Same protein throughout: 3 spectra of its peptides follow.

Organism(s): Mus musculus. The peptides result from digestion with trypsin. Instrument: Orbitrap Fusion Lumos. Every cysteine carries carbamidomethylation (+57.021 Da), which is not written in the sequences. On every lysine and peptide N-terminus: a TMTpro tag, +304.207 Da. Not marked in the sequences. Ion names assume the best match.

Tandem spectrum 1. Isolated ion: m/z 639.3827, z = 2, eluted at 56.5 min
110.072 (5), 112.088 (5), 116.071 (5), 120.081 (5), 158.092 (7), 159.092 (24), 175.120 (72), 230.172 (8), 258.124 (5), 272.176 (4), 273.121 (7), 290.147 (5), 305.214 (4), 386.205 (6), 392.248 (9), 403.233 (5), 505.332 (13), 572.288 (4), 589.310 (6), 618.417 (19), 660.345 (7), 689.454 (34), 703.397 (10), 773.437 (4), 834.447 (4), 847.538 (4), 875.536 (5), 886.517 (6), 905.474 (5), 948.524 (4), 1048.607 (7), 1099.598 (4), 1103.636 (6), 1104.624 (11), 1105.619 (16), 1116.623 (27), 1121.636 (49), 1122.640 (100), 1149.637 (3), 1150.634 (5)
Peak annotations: 175.12 (y1), 290.15 (y2), 403.23 (y3), 589.31 (y4), 660.35 (y5), 773.44 (y6), 886.52 (y7), 392.25 (b1), 505.33 (b2), 618.42 (b3), 689.45 (b4), 875.54 (b5), 1103.64 (b7), 158.09 (y1-NH3), 273.12 (y2-NH3), 386.21 (y3-NH3), 572.29 (y4-NH3), 847.54 (a5), 258.12 (internal AW), 112.09 (Imm-R-NH3), 159.09 (Imm-W), 305.21 (cleaved tag)
Peptide matches:
1) SLLAWLDR (very strong)

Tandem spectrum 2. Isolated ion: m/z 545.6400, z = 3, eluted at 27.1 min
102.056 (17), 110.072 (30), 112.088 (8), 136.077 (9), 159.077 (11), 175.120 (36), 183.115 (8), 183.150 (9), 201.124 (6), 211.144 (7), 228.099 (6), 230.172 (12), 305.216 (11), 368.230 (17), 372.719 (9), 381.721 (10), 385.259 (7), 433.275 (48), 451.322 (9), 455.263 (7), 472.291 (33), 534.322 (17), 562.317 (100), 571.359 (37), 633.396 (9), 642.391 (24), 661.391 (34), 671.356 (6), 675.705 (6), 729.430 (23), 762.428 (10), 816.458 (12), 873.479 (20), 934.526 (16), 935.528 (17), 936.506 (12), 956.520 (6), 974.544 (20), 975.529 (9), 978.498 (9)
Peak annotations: 175.12 (y1), 385.26 (y3), 472.29 (y4), 571.36 (y5), 642.39 (y6), 729.43 (y7), 816.46 (y8), 873.48 (y9), 974.54 (y10), 433.28 (b1), 562.32 (b2), 661.39 (b3), 762.43 (b4), 368.23 (y3-NH3), 455.26 (y4-NH3), 956.52 (y10-H2O), 534.32 (a2), 633.40 (a3), 159.08 (internal TG), 183.12 (internal VT-H2O), 183.15 (internal PI-CO), 201.12 (internal VT), 211.14 (internal PI), 102.06 (Imm-E), 112.09 (Imm-R-NH3), 305.22 (cleaved tag)
Peptide matches:
1) QEVTGSSAVSPIR (very strong)

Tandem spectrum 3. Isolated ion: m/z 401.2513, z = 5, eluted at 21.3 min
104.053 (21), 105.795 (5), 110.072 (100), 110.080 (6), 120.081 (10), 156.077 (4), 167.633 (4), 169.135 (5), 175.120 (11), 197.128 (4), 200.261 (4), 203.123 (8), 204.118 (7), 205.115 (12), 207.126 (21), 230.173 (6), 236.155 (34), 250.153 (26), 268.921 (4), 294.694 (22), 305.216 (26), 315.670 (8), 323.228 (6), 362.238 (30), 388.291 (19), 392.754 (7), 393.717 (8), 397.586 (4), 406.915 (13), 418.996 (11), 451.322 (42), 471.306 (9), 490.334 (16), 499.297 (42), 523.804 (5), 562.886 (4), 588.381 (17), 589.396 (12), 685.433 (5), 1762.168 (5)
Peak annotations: 451.32 (y1), 588.38 (y2), 294.69 (y2 2+), 392.75 (y4 2+), 362.24 (b1), 499.30 (b2), 250.15 (b2 2+), 315.67 (b3 2+), 393.72 (b5 2+), 406.92 (b6 3+), 471.31 (a2), 169.14 (internal PV-CO), 197.13 (internal PV), 490.33 (internal GK), 104.05 (Imm-M), 110.07 (Imm-H), 305.22 (cleaved tag)
Peptide matches:
1) GHMVGKPVHK (very strong)

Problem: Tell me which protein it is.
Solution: Connector enhancer of kinase suppressor of ras 2 (Cnksr2, Q80YA9).

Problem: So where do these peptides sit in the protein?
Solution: SLLAWLDR (137-144), GHMVGKPVHK (377-386), QEVTGSSAVSPIR (747-759).

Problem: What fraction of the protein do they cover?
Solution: The sequence coverage is 31 of 1032 residues, equal to 3%.